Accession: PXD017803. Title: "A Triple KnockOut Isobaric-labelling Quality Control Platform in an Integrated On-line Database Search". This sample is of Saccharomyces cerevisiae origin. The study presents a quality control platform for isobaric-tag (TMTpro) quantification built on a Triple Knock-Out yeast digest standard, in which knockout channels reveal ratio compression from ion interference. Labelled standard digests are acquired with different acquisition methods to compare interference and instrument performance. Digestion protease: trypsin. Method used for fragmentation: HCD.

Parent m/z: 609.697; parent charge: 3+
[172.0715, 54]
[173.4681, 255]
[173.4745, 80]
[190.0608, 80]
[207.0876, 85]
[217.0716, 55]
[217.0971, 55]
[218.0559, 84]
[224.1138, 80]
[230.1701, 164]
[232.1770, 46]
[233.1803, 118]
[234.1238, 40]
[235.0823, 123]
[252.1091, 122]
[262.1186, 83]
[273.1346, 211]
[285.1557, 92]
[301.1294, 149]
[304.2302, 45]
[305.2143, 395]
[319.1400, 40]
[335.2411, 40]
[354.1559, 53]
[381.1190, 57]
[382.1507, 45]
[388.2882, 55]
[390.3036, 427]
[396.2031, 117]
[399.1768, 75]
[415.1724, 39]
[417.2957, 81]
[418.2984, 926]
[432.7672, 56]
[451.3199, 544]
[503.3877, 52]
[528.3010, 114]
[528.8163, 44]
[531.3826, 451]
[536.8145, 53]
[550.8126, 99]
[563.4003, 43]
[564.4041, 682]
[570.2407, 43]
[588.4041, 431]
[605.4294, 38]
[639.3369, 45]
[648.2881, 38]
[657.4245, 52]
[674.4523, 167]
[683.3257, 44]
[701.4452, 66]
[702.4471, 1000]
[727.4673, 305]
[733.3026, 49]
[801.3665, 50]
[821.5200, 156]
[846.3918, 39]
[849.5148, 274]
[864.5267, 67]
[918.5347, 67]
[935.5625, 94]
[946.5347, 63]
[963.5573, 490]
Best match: [iTRAQ8plex]-ILGNFNHYLK[iTRAQ8plex]
Confidence: 99%
Mods: an iTRAQ 8-plex tag on the N-terminus and an iTRAQ 8-plex tag on K10; Calculated monoisotopic mass: 1826.0664 Da; Share of listed intensity explained: 76%; Cleavages seen: 9 of 9; Protein: Glutamate synthase [NADH] (GLT1, Q12680); Species: Saccharomyces cerevisiae; Order not fixed by the main ion series: none
Interpreted peaks:
mz,ion
451.32,y1
564.40,y2
727.47,y3
864.53,y4
432.77,y4(2+)
418.30,b1
531.38,b2
588.40,b3
702.45,b4
849.51,b5
963.56,b6
550.81,b7(2+)
946.53,b6-NH3
390.30,a1
503.39,a2
674.45,a4
821.52,a5
935.56,a6
172.07,internal GN
224.11,internal NH-CO
234.12,internal NF-CO
252.11,internal NH
262.12,internal NF
273.13,internal HY-CO
285.16,internal LGN
301.13,internal HY
319.14,internal GNF
399.18,internal FNH
415.17,internal NHY
305.21,cleaved tag